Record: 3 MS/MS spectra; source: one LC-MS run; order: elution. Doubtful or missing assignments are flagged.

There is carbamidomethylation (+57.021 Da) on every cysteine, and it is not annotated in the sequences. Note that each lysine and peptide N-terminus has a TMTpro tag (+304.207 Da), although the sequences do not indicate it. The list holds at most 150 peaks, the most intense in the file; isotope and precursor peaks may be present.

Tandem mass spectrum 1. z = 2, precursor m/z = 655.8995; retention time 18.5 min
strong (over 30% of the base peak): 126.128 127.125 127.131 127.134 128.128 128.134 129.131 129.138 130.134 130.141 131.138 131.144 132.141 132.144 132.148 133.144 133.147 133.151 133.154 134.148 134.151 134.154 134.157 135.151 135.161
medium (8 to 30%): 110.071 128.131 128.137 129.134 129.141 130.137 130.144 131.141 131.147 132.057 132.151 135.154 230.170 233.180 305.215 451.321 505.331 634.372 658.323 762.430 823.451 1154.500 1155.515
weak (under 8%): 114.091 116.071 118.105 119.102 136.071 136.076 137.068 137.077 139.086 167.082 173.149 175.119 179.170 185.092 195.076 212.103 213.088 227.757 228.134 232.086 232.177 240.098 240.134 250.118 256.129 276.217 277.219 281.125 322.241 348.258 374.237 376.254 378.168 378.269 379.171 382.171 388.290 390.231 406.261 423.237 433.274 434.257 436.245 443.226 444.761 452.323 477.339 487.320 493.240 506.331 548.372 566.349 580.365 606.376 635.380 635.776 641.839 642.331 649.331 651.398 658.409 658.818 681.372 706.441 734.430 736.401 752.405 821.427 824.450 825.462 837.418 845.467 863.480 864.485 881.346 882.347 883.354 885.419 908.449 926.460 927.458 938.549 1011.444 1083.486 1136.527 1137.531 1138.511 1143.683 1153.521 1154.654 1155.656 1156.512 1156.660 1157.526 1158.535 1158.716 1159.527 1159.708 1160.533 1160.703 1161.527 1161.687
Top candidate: unassigned

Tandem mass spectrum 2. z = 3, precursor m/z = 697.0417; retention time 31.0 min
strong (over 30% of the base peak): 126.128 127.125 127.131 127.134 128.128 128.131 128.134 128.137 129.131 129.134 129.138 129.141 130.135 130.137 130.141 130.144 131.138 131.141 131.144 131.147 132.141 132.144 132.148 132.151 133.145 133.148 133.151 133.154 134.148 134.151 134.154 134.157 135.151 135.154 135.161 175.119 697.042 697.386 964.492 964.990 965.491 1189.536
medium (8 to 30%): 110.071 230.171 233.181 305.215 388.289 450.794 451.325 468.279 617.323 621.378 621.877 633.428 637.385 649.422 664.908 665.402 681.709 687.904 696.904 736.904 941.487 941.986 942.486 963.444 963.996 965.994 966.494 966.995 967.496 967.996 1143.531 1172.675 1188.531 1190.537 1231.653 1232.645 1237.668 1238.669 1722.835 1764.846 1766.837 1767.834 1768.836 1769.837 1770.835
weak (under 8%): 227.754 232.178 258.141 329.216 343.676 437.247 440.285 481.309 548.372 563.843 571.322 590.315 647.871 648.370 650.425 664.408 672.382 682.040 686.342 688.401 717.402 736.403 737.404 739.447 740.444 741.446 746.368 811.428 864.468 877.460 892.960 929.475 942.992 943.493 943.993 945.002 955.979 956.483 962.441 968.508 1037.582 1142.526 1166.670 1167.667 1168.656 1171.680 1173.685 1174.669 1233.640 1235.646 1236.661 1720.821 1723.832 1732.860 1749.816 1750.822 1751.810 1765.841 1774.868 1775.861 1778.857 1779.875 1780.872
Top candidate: none found

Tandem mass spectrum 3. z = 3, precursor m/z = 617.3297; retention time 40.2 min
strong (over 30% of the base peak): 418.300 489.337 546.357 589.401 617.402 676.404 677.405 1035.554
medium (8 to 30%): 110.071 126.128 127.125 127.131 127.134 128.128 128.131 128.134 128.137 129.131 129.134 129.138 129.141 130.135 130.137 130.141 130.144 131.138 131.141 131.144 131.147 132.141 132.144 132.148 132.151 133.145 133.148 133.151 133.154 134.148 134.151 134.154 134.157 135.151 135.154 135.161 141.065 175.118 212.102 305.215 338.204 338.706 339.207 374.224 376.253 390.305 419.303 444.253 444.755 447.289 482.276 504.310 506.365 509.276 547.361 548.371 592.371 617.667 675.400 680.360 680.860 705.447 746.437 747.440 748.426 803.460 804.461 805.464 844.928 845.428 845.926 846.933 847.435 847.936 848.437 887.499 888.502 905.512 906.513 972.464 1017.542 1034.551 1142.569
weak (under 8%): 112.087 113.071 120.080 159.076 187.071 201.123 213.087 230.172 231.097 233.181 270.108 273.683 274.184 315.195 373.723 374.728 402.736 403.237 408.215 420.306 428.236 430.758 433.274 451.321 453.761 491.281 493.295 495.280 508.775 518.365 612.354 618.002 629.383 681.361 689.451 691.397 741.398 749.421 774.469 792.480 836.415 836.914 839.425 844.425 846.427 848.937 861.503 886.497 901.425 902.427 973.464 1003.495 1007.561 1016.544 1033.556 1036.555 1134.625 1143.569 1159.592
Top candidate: no confident match

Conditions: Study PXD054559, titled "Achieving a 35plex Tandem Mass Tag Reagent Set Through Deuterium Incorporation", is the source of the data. Sampled organism(s): Homo sapiens. The sample: material: cells. The sample was digested using trypsin. Note that fragmentation was by HCD.